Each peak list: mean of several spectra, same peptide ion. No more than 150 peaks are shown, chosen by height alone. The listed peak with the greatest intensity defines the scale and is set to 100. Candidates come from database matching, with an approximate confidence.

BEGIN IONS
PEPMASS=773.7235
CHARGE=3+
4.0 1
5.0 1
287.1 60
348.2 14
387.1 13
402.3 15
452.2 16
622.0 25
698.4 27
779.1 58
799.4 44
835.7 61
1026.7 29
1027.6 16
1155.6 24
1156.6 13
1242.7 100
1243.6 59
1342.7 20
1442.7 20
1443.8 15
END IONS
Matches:
1. GNDYSILNTVSENL[Label:13C(6)]TYKPER: 90%
Formula: C94[13C]6H157N27O36
Intensity explained: 76%
Bonds covered: 7 of 19
Organism: Escherichia coli
Fragment matches:
287.1  b3
622.0  y10^2+
779.1  y13^2+
835.7  y14^2+
1026.7  y8
1027.6  y8 iso1
1155.6  y9
1156.6  y9 iso1
1242.7  y10
1243.6  y10 iso1
1442.7  y12
1443.8  y12 iso1

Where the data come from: The sample was obtained from Escherichia coli. Fragmentation = HCD. Fragment m/z values are accurate only to about 0.5.